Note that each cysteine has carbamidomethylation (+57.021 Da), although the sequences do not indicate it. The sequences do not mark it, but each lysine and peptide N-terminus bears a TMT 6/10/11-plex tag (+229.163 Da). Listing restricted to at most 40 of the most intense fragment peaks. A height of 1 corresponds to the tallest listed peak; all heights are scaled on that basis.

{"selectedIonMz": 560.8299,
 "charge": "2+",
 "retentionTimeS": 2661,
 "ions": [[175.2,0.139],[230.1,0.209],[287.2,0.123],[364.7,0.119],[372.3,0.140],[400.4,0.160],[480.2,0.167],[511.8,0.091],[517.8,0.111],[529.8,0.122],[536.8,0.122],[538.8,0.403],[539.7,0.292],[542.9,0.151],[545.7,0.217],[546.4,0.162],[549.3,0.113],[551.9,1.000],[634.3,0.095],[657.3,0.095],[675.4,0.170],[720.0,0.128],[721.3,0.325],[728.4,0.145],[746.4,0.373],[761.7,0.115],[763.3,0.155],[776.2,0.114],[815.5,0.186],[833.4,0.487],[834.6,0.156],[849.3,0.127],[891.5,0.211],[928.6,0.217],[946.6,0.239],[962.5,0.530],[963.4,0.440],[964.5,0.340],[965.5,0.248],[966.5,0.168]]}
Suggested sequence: GISSTASLR, very strong
Theoretical neutral mass: 1119.6451 Da
Error: +0.2 ppm
Neutral mass: 1119.645 Da
Cleavage: one end was not made by the enzyme
Order not shown by the fragments: S4-T5
What each peak is:
175.2 y1
287.2 b1
372.3 a2
400.4 b2
551.9 precursor-H2O²⁺
634.3 y6
657.3 b5-H2O
675.4 b5
721.3 y7
728.4 b6-H2O
746.4 b6
815.5 b7-H2O
833.4 b7
928.6 b8-H2O
946.6 b8

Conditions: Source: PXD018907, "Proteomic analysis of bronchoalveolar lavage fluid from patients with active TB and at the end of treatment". Derived from Homo sapiens. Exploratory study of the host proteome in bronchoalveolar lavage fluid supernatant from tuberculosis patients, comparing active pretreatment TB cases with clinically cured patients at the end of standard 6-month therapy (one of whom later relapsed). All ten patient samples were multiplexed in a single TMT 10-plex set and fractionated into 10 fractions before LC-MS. Experimental condition: material: bronchoalveolar lavage fluid supernatant; mixed groups: active TB pretreatment and end of treatment in one TMT set; extract: albumin and IgG depleted, C18 StageTip fractionated peptides; fraction: fraction 4. Enzyme: trypsin. Fragment spectra were generated by CID and measured on Orbitrap Fusion Lumos. MS2 resolution: low (0.5 m/z tolerance).